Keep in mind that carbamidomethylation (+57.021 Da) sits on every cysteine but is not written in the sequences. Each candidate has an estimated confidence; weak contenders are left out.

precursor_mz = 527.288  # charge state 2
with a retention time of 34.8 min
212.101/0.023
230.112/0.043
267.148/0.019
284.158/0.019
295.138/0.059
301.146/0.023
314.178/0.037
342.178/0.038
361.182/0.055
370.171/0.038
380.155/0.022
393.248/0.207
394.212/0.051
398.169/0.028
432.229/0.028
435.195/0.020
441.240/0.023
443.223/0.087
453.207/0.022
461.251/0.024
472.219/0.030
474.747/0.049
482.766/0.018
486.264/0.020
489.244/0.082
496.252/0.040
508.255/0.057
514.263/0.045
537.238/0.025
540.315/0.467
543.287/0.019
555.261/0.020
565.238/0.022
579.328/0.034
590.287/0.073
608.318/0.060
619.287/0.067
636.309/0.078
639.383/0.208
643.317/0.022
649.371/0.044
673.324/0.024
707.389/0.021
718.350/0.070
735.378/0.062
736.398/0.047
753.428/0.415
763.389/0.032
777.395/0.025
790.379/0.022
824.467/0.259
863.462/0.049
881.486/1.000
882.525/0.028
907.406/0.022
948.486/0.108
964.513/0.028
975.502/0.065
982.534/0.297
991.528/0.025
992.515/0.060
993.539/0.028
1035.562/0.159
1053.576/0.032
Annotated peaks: 212.101 (b3-H2O); 230.112 (b3); 301.146 (b4); 342.178 (internal GANV); 393.248 (y3); 394.212 (internal VFF); 398.169 (b5-NH3); 441.240 (y8 2+); 482.766 (y9-H2O 2+); 486.264 (a6); 496.252 (b6-H2O); 508.255 (internal NVFF); 514.263 (b6); 540.315 (y4); 639.383 (y5); 643.317 (b7-H2O); 736.398 (y6-NH3); 753.428 (y6); 790.379 (b8-H2O); 824.467 (y7); 881.486 (y8); 964.513 (y9-H2O); 982.534 (y9); 1053.576 (prec)
Proposed sequence: ATGANVFFVK - near certain
Modified residues: none; Monoisotopic mass: 1052.5655 Da; Intensity explained: 65%; Bonds covered: 7 of 9; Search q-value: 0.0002; From protein: Branched-chain-amino-acid aminotransferase (ilvE, A0A0H3CB77); Protein positions: 194-203; Taxon: Caulobacter vibrioides; Measured neutral mass: 1052.561 Da; Peptide ends: one end was not made by the enzyme; Order not fixed by the main ion series: F8-K10

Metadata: The biological source of the sample is Caulobacter vibrioides NA1000. Experimental condition: strain: NA1000; medium: PYE. Digest: trypsin. Note that the instrument was timsTOF Pro.